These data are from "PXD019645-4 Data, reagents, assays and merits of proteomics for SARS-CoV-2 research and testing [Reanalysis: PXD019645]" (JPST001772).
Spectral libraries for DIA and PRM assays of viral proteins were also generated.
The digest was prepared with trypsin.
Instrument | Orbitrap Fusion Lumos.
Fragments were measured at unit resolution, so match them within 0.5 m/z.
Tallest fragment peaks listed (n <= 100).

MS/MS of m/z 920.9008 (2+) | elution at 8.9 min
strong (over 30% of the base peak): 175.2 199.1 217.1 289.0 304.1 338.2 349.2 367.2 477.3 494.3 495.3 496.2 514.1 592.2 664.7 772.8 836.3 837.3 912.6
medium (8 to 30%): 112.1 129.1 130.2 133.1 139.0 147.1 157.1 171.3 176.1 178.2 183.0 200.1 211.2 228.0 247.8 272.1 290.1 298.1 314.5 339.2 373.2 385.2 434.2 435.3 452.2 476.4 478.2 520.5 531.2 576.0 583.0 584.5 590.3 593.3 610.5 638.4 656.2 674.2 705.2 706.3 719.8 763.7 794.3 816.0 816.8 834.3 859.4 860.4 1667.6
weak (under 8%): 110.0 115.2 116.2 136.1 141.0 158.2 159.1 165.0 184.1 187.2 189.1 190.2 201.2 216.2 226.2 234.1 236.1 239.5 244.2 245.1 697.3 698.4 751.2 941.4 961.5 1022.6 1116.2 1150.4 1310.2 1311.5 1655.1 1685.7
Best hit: [Gln->pyro-Glu]-QVSSEC[Carbamidomethyl]QGEMLDYRR
Conf.: almost certain, 99%
Mods: cyclisation to pyroglutamate on the N-terminus and carbamidomethylation on C6; Elemental formula: C74H117N23O28S2; Precursor mass error: -0.5 ppm; Bond coverage: 10 of 14; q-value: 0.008; Residues the ladder does not order: E9-D12, Y13-R14
Fragment ions: y1 +R (175.2), y3 +YR (494.3), y8++ (520.5), y9++ +Q (584.5), y10++ +C[Carbamidomethyl] (664.7), y13++ +SSE (816.0), b1 +[Gln->pyro-Glu]-Q (112.1), b2 +V (211.2), b3 +S (298.1), b4 +S (385.2), b5 +E (514.1), b6 +C[Carbamidomethyl] (674.2), b8 +QG (859.4), y1-H2O (157.1), y3-H2O (476.4), y3-NH3 (477.3), y8-NH3 (1022.6), b4-H2O (367.2), b6-H2O (656.2), a2 (183.0), imm. Y (136.1), y3-NH3 M+1 (478.2)